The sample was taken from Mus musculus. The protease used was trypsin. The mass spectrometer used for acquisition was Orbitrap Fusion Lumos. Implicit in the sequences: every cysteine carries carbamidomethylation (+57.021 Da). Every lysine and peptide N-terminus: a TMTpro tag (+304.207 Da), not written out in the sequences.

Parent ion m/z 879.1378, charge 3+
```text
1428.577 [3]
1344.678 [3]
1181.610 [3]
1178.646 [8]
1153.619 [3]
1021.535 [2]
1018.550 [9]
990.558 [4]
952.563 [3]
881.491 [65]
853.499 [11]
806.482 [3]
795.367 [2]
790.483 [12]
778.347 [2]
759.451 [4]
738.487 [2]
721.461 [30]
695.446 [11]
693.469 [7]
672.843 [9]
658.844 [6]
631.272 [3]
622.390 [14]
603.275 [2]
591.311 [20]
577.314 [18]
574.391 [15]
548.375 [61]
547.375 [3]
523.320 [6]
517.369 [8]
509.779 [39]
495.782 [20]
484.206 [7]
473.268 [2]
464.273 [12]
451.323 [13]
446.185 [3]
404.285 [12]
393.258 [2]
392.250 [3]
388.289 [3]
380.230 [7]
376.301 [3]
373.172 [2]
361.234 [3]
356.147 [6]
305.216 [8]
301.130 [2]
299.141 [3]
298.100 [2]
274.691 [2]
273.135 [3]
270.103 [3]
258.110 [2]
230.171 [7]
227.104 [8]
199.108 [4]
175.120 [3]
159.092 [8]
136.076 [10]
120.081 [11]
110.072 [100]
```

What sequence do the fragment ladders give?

The precursor's neutral mass is 2634.392 Da, given m/z 879.1378 and charge 3+.

y series, C-terminal residue first, counted from water plus a proton (19.018):
y1 451.323: +432.305 = K(+304.21)
y2 548.375: +97.052 = P
y3 695.446: +147.071 = F
y(n) 1178.646: +483.200 = an unresolved gap
From the end of the y ladder to the whole peptide (MH+): 1456.75 = an unresolved gap

b ladder (N-terminus first), start = proton (1.007):
b1 404.285: +403.278 = V with the terminal +304.21
b2 517.369: +113.084 = L/I
b3 574.391: +57.022 = G
b4 721.461: +147.070 = F
b5 881.491: +160.030 = C(+57.02)
b6 1018.550: +137.059 = H
b7 1181.610: +163.060 = Y
b8 1344.678: +163.068 = Y

The complement of y 1178.646 lies 113.08 from b 1344.678: L/I

Result: VLGFCHYYL<483.200>FPK, incomplete where a mass is shown. L stands for leucine or isoleucine, which have the same mass.

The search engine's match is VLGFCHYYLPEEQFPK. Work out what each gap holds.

The gap of 483.200 is PEEQ, calculated 483.197.
Its calculated mass is 2634.380 Da, and the precursor gives 2634.392.

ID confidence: 99%
Fragment ions:
110.072 → imm(H)
120.081 → imm(F)
136.076 → imm(Y)
199.108 → PE-28 internal
227.104 → PE internal
258.110 → EQ internal
270.103 → CH-28 internal
273.135 → HY-28 internal
274.691 → y2^2
298.100 → CH internal
301.130 → HY internal
305.216 → tag ion
356.147 → PEE internal
404.285 → b1
451.323 → y1
484.206 → PEEQ internal
509.779 → b6^2
517.369 → b2
548.375 → y2
574.391 → b3
591.311 → b7^2
631.272 → PEEQF internal
672.843 → b8^2
693.469 → a4
695.446 → y3
721.461 → b4
806.482 → y4-17
853.499 → a5
881.491 → b5
990.558 → a6
1018.550 → b6
1153.619 → a7
1178.646 → y7
1181.610 → b7
1344.678 → b8